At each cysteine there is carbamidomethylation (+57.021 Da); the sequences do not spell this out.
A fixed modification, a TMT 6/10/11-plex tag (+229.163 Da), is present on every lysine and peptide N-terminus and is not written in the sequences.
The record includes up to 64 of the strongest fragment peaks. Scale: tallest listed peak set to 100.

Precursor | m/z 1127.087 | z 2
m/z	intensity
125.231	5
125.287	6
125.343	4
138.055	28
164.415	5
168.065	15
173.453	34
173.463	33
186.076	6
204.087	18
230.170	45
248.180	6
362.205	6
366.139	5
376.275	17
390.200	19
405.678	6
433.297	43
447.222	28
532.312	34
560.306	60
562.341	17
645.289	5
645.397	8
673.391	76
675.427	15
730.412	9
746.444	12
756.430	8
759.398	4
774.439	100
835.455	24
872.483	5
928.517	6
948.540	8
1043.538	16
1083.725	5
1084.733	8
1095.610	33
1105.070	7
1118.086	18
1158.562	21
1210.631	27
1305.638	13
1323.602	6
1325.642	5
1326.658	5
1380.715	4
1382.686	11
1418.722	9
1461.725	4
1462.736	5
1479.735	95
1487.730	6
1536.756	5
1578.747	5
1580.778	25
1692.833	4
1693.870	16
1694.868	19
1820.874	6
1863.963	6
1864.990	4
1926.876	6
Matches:
  CGILTPGDDFLCLEGK - 0.99
Mods: only the fixed ones
Formula: C93[13C]8H163N21[15N]2O30S2
Calculated monoisotopic mass: 2252.1587 Da
Explained intensity: 77%
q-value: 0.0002
Neutral mass: 2252.159 Da
What each peak is:
tag ion: 230.170
a1: 362.205
y1: 376.275
b1: 390.200
y2: 433.297
b2: 447.222
a3: 532.312
b3: 560.306
y3: 562.341
int PGDDFL: 645.289
a4: 645.397
b4: 673.391
y4: 675.427
a5: 746.444
b5-H2O: 756.430
b5: 774.439
y5: 835.455
b7: 928.517
y6: 948.540
b8: 1043.538
y7: 1095.610
parent-H2O^2+: 1118.086
b9: 1158.562
y8: 1210.631
b10: 1305.638
y10: 1382.686
b11: 1418.722
y11-H2O: 1461.725
y11-H2O isotope: 1462.736
y11: 1479.735
b12: 1578.747
y12: 1580.778
y13: 1693.870
y13 isotope: 1694.868
b14: 1820.874
y15: 1863.963

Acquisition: The sample material stems from Homo sapiens. Recorded for this sample: material: sperm from semen; clinical group: normal. Proteins were digested with trypsin. Tandem mass spectra were obtained on Orbitrap Fusion by means of HCD fragmentation.